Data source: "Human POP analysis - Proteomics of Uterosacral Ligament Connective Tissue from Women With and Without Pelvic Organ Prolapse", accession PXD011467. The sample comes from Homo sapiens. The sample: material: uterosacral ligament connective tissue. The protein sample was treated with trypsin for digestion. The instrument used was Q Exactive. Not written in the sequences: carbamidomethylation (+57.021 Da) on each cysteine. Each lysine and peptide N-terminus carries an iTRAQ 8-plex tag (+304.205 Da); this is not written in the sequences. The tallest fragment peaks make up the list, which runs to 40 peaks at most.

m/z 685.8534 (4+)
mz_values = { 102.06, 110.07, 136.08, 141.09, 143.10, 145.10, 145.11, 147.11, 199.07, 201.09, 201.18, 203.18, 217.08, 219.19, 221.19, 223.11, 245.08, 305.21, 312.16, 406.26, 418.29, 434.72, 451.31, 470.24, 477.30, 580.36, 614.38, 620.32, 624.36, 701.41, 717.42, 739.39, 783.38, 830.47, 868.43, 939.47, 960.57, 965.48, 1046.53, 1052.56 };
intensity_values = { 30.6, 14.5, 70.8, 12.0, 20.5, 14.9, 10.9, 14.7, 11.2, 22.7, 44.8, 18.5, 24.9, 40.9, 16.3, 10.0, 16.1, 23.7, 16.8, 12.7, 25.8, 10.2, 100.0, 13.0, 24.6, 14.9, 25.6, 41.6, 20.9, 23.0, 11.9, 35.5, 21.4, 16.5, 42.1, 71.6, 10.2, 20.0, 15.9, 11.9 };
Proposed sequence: TAFDEAIAELDTLSEESYK (high, 99%)
PTMs: only the fixed ones
Theoretical neutral mass: 2739.3952 Da
Precursor mass error: -3.9 ppm
Intensity explained: 58%
Cleavages seen: 11 of 18
Species: Homo sapiens
Order taken from the database: A8-L13, S14-E16
Annotated peaks:
102.06 imm E
136.08 imm Y
199.07 internal DT-H2O
201.09 internal EA
217.08 internal DT
245.08 internal DE
305.21 whole tag
406.26 b1
451.31 y1
477.30 b2
614.38 y2
624.36 b3
701.41 y3
739.39 b4
868.43 b5
939.47 b6
1046.53 y6
1052.56 b7